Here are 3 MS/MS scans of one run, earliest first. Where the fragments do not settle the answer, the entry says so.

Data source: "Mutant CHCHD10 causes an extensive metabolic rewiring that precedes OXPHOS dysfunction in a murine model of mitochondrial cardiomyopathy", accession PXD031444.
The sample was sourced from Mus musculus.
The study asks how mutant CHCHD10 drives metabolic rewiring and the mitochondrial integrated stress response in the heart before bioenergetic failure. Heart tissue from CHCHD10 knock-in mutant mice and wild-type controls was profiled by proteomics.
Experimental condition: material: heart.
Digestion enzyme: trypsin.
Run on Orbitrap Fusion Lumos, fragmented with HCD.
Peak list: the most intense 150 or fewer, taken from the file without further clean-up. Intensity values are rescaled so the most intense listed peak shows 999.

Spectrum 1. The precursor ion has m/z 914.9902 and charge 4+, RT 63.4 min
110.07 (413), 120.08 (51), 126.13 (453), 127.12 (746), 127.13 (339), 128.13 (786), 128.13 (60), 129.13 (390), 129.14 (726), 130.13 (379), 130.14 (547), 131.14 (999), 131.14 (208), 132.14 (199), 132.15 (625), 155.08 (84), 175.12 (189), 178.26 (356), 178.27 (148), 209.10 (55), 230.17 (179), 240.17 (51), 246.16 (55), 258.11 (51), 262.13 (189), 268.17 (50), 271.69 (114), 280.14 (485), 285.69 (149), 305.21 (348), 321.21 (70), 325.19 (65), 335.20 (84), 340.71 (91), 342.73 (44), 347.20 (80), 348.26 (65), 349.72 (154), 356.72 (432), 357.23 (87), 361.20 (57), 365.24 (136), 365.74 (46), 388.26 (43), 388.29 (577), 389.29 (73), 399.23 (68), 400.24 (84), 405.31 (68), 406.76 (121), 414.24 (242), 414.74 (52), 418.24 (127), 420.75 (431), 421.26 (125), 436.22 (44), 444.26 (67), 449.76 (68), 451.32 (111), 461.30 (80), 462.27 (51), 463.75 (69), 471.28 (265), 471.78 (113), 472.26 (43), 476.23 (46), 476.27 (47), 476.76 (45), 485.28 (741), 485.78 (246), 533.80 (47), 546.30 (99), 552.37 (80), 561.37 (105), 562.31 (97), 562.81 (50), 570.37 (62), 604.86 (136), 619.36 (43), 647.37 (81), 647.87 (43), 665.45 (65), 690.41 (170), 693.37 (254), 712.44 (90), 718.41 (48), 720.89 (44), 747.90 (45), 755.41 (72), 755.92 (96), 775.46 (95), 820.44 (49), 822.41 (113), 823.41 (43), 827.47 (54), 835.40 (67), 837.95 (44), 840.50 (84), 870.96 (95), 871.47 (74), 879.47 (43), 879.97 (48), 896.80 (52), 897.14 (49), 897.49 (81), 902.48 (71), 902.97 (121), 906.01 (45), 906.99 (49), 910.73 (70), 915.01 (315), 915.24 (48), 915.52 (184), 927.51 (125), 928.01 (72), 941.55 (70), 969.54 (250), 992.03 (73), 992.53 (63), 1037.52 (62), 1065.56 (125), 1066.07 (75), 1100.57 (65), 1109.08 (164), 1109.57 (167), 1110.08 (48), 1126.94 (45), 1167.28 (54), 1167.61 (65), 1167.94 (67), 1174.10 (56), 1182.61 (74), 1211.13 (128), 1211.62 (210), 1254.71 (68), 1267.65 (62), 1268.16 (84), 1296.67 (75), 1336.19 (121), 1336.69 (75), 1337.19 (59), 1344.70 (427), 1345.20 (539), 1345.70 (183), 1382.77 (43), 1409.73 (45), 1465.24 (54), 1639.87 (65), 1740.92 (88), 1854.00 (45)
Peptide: AAHK[TMTpro]QEPGLGFSFELTEQQK[TMTpro]EFQATAR
Match confidence: 99%
PTMs: a TMTpro tag on K4 and a TMTpro tag on K20
Mass error: +2.0 ppm
Cleavages seen: 25 of 26
Annotated peaks:
175.12 y_1
246.16 y_2
347.20 y_3
418.24 y_4
546.30 y_5
693.37 y_6
822.41 y_7
1254.71 y_8
1382.77 y_9
755.92 y_10^2
1639.87 y_11
820.44 y_11^2
1740.92 y_12
870.96 y_12^2
1854.00 y_13
927.51 y_13^2
992.03 y_14^2
1065.56 y_15^2
1109.08 y_16^2
1182.61 y_17^2
1211.13 y_18^2
1344.70 y_21^2
896.80 y_21^3
879.47 y_25^4
280.14 b_3
712.44 b_4
356.72 b_4^2
840.50 b_5
420.75 b_5^2
969.54 b_6
485.28 b_6^2
533.80 b_7^2
562.31 b_8^2
647.37 b_10^2
720.89 b_11^2
837.95 b_13^2
902.48 b_14^2
1100.57 y_16-NH3^2
1174.10 y_17-NH3^2
1336.19 y_21-NH3^2
262.13 b_3-H2O
476.27 b_6-H2O^2
476.76 b_6-NH3^2
755.41 b_12-H2O^2
941.55 a_6
910.73 p-NH3^4
155.08 internal-PG
209.10 internal-AH
258.11 internal-QE
268.17 internal-PGL
325.19 internal-PGLG
472.26 internal-PGLGF
561.37 internal-K[TMTpro]Q
570.37 internal-HK[TMTpro]
690.41 internal-K[TMTpro]QE
827.47 internal-HK[TMTpro]QE
110.07 Imm-H
120.08 Imm-F
305.21 whole tag
126.13 tag reporter
127.12 tag reporter
127.13 tag reporter
128.13 tag reporter
128.13 tag reporter
129.13 tag reporter
129.14 tag reporter
130.13 tag reporter
130.14 tag reporter
131.14 tag reporter
131.14 tag reporter
132.14 tag reporter
132.15 tag reporter
357.23 b_4^2 iso1
421.26 b_5^2 iso1
485.78 b_6^2 iso1
562.81 b_8^2 iso1
647.87 b_10^2 iso1
871.47 y_12^2 iso1
897.14 y_21^3 iso1
902.97 b_14^2 iso1
928.01 y_13^2 iso1
992.53 y_14^2 iso1
1066.07 y_15^2 iso1
1109.57 y_16^2 iso1
1110.08 y_16^2 iso2
1211.62 y_18^2 iso1
1336.69 y_21-NH3^2 iso1
1337.19 y_21-NH3^2 iso2
1345.20 y_21^2 iso1
1345.70 y_21^2 iso2

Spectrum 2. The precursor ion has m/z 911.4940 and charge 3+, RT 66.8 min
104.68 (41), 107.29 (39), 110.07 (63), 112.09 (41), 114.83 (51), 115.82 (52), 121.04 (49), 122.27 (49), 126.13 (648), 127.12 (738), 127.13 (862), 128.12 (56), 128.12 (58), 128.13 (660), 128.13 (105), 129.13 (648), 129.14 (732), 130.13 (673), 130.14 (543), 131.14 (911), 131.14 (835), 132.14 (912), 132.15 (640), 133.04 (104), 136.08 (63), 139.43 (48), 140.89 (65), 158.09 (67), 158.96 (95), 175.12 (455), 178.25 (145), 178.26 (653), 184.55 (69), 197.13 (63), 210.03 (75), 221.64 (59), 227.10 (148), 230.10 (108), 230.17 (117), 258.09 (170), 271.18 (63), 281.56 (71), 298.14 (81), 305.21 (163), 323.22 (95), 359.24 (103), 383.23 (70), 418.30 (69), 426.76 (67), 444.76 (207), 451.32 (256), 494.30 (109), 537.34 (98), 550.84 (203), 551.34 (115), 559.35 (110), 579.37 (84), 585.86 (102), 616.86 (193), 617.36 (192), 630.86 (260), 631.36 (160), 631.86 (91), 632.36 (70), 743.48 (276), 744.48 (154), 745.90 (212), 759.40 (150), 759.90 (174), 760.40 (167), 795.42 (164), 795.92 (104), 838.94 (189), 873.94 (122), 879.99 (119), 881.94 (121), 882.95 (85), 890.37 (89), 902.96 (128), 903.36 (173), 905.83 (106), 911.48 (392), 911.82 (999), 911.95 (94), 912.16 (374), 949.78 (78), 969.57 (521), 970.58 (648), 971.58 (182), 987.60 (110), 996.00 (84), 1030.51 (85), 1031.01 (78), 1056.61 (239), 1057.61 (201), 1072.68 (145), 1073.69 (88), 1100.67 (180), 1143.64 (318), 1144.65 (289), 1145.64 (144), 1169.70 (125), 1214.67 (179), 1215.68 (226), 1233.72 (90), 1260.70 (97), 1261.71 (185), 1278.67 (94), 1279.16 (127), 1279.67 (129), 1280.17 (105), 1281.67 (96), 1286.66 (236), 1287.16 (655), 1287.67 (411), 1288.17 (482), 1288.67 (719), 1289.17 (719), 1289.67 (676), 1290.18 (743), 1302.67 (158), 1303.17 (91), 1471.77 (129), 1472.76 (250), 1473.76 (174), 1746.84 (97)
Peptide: [TMTpro]-GLRQEVIC[Carbamidomethyl]PC[Carbamidomethyl]ASSPEALTVAIR at M+1
Match confidence: 99%
PTMs: a TMTpro tag on the N-terminus, carbamidomethylation on C8 and carbamidomethylation on C10
Cleavages seen: 13 of 21
Annotated peaks:
175.12 y_1
359.24 y_3
559.35 y_5
743.48 y_7
969.57 y_9
1056.61 y_10
1143.64 y_11
1214.67 y_12
1471.77 y_14
444.76 b_5^2
494.30 b_6^2
1100.67 b_7
550.84 b_7^2
1260.70 b_8
630.86 b_8^2
759.40 b_10^2
881.94 b_13^2
1030.51 b_16^2
158.09 y_1-NH3
271.18 y_2-NH3
1072.68 a_7
298.14 internal-PEA
112.09 Imm-R-NH3
133.04 Imm-C(cam)
305.21 whole tag
126.13 tag reporter
127.12 tag reporter
127.13 tag reporter
128.12 tag reporter
128.13 tag reporter
128.13 tag reporter
129.13 tag reporter
129.14 tag reporter
130.13 tag reporter
130.14 tag reporter
131.14 tag reporter
131.14 tag reporter
132.14 tag reporter
132.15 tag reporter
551.34 b_7^2 iso1
631.36 b_8^2 iso1
631.86 b_8^2 iso2
632.36 b_8^2 iso3
744.48 y_7 iso1
759.90 b_10^2 iso1
760.40 b_10^2 iso2
970.58 y_9 iso1
971.58 y_9 iso2
1031.01 b_16^2 iso1
1057.61 y_10 iso1
1073.69 a_7 iso1
1144.65 y_11 iso1
1145.64 y_11 iso2
1215.68 y_12 iso1
1261.71 b_8 iso1

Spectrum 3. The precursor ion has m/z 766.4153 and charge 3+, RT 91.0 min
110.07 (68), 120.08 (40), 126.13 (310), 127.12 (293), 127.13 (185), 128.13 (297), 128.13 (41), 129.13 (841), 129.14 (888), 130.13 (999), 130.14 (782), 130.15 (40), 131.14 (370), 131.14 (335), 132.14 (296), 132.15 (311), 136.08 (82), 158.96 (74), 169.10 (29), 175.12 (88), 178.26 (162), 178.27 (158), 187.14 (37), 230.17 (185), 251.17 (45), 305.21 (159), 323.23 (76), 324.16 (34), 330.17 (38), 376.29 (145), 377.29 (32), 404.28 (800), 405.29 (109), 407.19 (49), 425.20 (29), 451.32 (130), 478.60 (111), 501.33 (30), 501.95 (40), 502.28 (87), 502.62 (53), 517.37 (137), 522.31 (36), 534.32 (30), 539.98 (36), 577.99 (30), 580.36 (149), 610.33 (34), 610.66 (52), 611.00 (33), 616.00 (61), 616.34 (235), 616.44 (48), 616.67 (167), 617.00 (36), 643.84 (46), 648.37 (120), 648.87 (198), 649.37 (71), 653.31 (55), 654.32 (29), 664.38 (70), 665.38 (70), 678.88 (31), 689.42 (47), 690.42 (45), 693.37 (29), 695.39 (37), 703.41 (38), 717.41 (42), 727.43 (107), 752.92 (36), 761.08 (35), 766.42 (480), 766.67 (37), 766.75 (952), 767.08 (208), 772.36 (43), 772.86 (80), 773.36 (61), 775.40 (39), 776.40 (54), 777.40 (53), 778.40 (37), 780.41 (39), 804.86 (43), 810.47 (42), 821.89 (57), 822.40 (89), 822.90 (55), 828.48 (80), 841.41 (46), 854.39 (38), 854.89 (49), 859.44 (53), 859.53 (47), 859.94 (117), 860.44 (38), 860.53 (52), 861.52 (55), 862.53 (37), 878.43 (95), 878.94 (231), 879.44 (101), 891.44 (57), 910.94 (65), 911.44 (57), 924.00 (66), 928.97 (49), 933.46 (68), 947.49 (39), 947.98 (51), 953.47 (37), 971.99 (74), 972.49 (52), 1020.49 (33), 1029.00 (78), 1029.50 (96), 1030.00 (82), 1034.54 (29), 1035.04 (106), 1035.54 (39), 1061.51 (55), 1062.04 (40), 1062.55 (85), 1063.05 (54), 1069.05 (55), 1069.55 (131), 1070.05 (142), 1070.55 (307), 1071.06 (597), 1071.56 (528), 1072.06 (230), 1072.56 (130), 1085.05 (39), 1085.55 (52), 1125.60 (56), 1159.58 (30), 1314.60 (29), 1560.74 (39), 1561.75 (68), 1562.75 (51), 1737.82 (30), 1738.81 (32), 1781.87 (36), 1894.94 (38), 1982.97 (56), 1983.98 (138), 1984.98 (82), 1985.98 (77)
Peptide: [TMTpro]-VLVGANFEEVAFDEK[TMTpro] and a sodium ion in place of a proton (+21.982 Da), position not fixed by the fragments
Match confidence: 40%
Annotated peaks:
451.32 y_1
580.36 y_2
1034.54 y_6
841.41 y_12^2
947.49 y_14^2
404.28 b_1
517.37 b_2
616.44 b_3
376.29 a_1
766.42 p^3
120.08 Imm-F
305.21 whole tag
126.13 tag reporter
127.12 tag reporter
127.13 tag reporter
128.13 tag reporter
128.13 tag reporter
129.13 tag reporter
129.14 tag reporter
130.13 tag reporter
130.14 tag reporter
130.15 tag reporter
131.14 tag reporter
131.14 tag reporter
132.14 tag reporter
132.15 tag reporter
377.29 a_1 iso1
405.29 b_1 iso1
766.75 p^3 iso1
767.08 p^3 iso2
947.98 y_14^2 iso1